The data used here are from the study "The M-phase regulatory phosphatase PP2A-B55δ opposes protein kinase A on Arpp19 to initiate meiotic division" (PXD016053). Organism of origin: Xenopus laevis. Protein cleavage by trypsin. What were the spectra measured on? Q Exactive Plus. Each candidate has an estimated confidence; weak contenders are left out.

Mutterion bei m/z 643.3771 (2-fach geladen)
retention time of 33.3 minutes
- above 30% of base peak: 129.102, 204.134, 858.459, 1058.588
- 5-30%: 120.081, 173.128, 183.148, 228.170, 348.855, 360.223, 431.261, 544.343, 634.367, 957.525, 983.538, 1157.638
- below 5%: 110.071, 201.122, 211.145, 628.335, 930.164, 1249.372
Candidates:
#1 KVTVGEQLAGVGK, 0.99
Modified residues: none | Calculated mass: 1284.7402 Da | Intensity explained: 84% | Backbone bonds with an ion: 9 of 12 | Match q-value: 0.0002 | Precursor neutral mass: 1284.740 Da | Stretches of unproven order: G5-Q7, G12-K13
Marked peaks: y1-H2O (129.102), internal VT-CO (173.128), internal VT (201.122), y2 (204.134), b2-NH3 (211.145), b2 (228.170), y4 (360.223), y5 (431.261), y6 (544.343), parent-H2O^2 (634.367), y9 (858.459), y10 (957.525), b10 (983.538), y11 (1058.588), y12 (1157.638)